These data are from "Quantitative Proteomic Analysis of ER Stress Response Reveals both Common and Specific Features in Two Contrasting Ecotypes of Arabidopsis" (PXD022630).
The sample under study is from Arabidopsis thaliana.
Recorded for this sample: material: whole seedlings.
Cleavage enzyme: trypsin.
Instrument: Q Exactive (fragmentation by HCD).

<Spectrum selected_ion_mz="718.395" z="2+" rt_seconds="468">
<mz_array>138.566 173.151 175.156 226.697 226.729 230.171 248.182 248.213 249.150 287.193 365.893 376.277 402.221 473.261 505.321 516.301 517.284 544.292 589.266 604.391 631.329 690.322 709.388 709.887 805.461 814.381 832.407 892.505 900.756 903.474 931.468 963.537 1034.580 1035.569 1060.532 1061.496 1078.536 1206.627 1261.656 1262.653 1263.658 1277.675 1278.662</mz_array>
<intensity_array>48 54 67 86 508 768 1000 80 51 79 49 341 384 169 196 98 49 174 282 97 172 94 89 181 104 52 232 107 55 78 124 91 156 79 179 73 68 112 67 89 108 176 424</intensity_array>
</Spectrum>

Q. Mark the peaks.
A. 376.277 y1 +K(+229.16); 505.321 y2 +E; 604.391 y3 +V; 805.461 y5 +SN; 892.505 y6 +S; 963.537 y7 +A; 1034.580 y8 +A; 287.193 b1 +(+229.16)-G; 402.221 b2 +D; 473.261 b3 +A; 544.292 b4 +A; 631.329 b5 +S; 832.407 b7 +SN; 931.468 b8 +V; 1060.532 b9 +E; 814.381 b7-H2O; 516.301 a4; 903.474 a8; 709.388 parent-H2O++; 709.887 parent-NH3++; 230.171 tag ion; 1035.569 y8 isotope

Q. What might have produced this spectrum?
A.
1) (+229.16)-GDAASSNVEK(+229.16) [90%]